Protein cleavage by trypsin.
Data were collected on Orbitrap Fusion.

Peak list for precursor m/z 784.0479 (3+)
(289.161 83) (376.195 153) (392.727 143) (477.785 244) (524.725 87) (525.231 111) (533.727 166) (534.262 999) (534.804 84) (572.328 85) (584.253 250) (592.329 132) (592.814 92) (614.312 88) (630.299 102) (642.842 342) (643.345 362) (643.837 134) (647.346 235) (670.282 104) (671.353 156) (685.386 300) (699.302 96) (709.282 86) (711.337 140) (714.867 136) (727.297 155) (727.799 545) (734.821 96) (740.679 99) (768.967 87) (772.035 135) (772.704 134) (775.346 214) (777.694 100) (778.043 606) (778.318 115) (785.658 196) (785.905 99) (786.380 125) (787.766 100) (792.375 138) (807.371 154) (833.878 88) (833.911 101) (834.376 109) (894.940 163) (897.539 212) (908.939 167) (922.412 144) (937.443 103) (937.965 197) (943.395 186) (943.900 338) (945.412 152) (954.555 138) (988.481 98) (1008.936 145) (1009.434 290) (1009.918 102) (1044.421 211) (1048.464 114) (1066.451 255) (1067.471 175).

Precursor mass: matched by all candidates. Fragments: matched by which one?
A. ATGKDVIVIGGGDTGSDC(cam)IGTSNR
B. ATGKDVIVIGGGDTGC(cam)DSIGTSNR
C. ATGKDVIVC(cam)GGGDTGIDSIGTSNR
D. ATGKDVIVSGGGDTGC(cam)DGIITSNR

ATGKDVIVIGGGDTGSDC(cam)IGTSNR, candidate A. How many b and y ions match? 24 for A, 21 for B, 8 for C and 5 for D.

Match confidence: firm, 99%
Identified fragments:
- y2+, 289.16
- y3+, 376.20
- b8++, 392.73
- b10++, 477.79
- y10-H2O++, 524.73
- y10-H2O++ iso1, 525.23
- y10++, 533.73
- y5+, 534.26
- b12++, 534.80
- y11++, 584.25
- b13++, 592.33
- b14++, 642.84
- b14++ iso1, 643.35
- y6+, 647.35
- y13++, 670.28
- b15++, 671.35
- b7+, 685.39
- b16++, 714.87
- y15++, 727.30
- p-H2O+++, 778.04
- y7+, 807.37
- b9+, 897.54
- b19++, 908.94
- y8+, 922.41
- b20++, 937.44
- b10+, 954.56
- y9+, 1009.43
- y10-H2O+, 1048.46
- y10+, 1066.45